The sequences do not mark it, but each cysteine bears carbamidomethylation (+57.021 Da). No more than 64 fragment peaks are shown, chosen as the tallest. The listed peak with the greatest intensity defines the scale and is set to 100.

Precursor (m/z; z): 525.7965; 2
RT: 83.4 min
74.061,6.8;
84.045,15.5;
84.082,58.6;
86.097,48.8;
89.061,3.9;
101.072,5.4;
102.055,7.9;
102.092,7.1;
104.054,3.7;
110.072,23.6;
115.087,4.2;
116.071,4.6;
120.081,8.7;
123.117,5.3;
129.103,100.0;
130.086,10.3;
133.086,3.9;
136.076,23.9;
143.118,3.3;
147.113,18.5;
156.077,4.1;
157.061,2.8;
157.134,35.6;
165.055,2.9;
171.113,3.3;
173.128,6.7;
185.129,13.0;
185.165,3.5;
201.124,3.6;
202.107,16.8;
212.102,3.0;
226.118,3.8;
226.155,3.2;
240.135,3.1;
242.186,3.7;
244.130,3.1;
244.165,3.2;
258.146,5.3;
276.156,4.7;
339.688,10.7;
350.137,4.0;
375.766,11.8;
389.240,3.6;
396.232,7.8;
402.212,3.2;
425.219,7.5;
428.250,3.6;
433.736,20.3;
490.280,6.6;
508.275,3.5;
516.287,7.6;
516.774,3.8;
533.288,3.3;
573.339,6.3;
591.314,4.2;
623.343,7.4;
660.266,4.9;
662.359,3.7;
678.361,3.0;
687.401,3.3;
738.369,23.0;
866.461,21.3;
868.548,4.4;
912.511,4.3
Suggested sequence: ALKDYALEK, near certain, 99%
Modifications: none
Elemental formula: C48H79N11O15
Theoretical neutral mass: 1049.5757 Da
Precursor mass error: +2.6 ppm
Backbone bonds with an ion: 8 of 8
From protein: DNA replication licensing factor MCM7 (MCM7, P33993)
Protein positions: 2-10
Precursor neutral mass: 1049.578 Da
Residues the ladder does not order: none
Ions assigned:
* 84.045 = E-H2O immonium
* 84.082 = K-NH3 immonium
* 86.097 = L/I immonium
* 102.055 = E immonium
* 129.103 = y_1-H2O
* 130.086 = y_1-NH3
* 136.076 = Y immonium
* 147.113 = y_1
* 157.134 = a_2
* 185.129 = b_2
* 258.146 = y_2-H2O
* 276.156 = y_2
* 350.137 = internal DYA
* 389.240 = y_3
* 425.219 = y_7-NH3²⁺
* 428.250 = b_4
* 433.736 = y_7²⁺
* 490.280 = y_8²⁺
* 591.314 = b_5
* 623.343 = y_5
* 662.359 = b_6
* 738.369 = y_6
* 866.461 = y_7

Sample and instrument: Species sampled: Homo sapiens. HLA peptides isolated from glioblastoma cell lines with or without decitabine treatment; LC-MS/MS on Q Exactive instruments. The sample: material: glioblastoma cell line cells. Fragmentation technique: HCD.